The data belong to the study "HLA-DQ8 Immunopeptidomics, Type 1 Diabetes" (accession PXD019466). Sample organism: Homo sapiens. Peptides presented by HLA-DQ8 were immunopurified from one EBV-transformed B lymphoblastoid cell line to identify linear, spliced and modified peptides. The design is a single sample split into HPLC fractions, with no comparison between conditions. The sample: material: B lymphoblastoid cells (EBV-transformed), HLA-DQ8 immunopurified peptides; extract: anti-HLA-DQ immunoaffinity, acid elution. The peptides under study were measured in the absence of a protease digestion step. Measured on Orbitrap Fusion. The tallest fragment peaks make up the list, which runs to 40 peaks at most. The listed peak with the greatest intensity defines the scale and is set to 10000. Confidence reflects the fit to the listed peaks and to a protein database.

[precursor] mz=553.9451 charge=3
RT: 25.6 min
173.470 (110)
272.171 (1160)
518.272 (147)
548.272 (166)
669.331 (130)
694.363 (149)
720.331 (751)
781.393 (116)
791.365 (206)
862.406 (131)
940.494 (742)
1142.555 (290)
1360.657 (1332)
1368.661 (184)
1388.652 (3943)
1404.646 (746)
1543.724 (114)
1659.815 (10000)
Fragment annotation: 272.17 y2, 518.27 b4, 548.27 precursor-NH3³⁺, 694.36 y6-NH3, 720.33 b6, 781.39 y7-NH3, 791.37 b7, 862.41 b8, 940.49 y9, 1142.56 y11, 1360.66 a13, 1388.65 b13, 1404.65 y13, 1543.72 y14-NH3, 1659.82 precursor
Best candidate: VRFDSDAASPRGEPR
Est. probability: 0.90
Also possible: none found
Elemental formula: C69H110N24O24; Precursor mass error: +0.6 ppm; Share of listed intensity explained: 98%; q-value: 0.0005; Source protein: HLA class I histocompatibility antigen, C alpha chain (HLA-C, P10321); Protein positions: 58-72; Organism: Homo sapiens